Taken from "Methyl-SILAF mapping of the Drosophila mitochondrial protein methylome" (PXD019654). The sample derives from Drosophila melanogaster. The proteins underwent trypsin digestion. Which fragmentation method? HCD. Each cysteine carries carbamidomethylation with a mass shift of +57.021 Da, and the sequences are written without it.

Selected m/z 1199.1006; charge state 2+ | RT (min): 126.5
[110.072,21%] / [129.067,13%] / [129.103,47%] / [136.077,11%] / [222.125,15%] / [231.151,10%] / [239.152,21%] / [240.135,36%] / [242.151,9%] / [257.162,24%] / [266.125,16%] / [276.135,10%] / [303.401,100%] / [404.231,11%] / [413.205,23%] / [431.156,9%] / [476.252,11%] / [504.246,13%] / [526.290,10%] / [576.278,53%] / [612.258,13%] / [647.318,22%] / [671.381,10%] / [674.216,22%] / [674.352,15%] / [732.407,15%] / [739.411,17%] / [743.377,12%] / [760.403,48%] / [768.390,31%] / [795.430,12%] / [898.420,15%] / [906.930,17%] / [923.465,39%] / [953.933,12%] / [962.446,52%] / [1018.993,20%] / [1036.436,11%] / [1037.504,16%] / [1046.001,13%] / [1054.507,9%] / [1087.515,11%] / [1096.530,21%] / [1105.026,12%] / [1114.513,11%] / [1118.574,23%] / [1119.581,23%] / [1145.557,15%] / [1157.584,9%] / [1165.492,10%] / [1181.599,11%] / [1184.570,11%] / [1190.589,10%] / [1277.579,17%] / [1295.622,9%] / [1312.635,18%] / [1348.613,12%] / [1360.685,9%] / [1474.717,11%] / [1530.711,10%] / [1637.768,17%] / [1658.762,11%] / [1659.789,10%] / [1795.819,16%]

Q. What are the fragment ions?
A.
m/z 576.278: b5+
m/z 962.446: b16++
m/z 760.403: b7+
m/z 923.465: b8+
m/z 240.135: b2-NH3+
m/z 257.162: b2+
m/z 647.318: b6+
m/z 110.072: H immonium
m/z 239.152: b2-H2O+
m/z 1096.530: b19-NH3++
m/z 1018.993: b17++
m/z 1312.635: b11+
m/z 1637.768: y14+
m/z 739.411: y7+
m/z 1795.819: b15+
m/z 1037.504: b9+
m/z 266.125: int QH
m/z 732.407: a7+
m/z 898.420: b15++
m/z 1145.557: b20-H2O++
m/z 1046.001: b18-NH3++
m/z 953.933: b16-NH3++
m/z 743.377: b7-NH3+
m/z 1105.026: b19++
m/z 1184.570: b10+
m/z 1658.762: b14+
m/z 136.077: Y immonium
m/z 404.231: b3+
m/z 1474.717: y13+
m/z 1530.711: b13+
m/z 276.135: int QF
m/z 1190.589: precursor-NH3++
m/z 242.151: int QI
m/z 1295.622: b11-NH3+
m/z 1360.685: y12+
m/z 1054.507: b18++

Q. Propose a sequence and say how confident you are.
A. KQFGDAIYNFQSMQHQIATVA - 0.90

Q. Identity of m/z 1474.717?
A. The ion y13+ accounts for m/z 1474.717: the last 13 residues (NFQSMQHQIATVA), charge 1+.

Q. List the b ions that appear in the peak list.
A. b2, b3, b5, b6, b7, b8, b9, b10, b11, b13, b14, b15, b16, b17, b18 and b19.